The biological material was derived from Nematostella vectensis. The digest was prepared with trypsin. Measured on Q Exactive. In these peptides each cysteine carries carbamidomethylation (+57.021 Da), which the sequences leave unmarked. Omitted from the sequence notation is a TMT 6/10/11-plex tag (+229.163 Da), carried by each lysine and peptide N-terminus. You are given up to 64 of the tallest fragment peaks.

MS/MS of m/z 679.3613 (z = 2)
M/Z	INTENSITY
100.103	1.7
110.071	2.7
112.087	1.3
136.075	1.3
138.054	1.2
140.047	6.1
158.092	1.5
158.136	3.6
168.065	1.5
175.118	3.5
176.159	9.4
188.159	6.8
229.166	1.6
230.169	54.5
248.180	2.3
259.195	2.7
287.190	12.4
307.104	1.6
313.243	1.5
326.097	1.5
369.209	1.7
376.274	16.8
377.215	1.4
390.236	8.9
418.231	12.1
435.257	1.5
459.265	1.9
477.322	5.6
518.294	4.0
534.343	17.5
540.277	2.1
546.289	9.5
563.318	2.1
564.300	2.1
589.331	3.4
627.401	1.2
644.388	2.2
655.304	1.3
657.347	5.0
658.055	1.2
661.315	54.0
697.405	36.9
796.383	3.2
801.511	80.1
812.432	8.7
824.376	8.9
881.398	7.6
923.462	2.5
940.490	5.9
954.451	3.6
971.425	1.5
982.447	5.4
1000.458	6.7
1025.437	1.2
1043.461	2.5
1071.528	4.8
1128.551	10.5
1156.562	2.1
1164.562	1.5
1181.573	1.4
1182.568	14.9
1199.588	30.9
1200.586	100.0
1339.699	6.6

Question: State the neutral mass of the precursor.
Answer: 1356.708 Da, obtained as 2 × (m/z − 1.00728).

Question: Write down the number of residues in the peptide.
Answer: 8 amino acid residues.

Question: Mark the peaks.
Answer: 376.274 -> y1 +K, 477.322 -> y2 +T, 534.343 -> y3 +G, 697.405 -> y4 +Y, 812.432 -> y5 +D, 940.490 -> y6 +Q, 1071.528 -> y7 +M, 287.190 -> b1 +G, 418.231 -> b2 +M, 546.289 -> b3 +Q, 661.315 -> b4 +D, 824.376 -> b5 +Y, 881.398 -> b6 +G, 982.447 -> b7 +T, 923.462 -> y6-NH3, 259.195 -> a1, 390.236 -> a2, 518.294 -> a3, 796.383 -> a5, 954.451 -> a7, 136.075 -> Imm-Y, 230.169 -> tag ion

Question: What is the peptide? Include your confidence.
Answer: GMQDYGTK [confident, 99%]

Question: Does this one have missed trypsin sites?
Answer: No missed sites.

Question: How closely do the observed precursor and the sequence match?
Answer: The error is -2.4 ppm relative to the theoretical m/z of 679.3629.

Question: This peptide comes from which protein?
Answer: EF-hand domain-containing protein (NEMVEDRAFT_v1g128801, A7SRH0), residues 22 to 29.

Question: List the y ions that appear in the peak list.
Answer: y1, y2, y3, y4, y5, y6 and y7.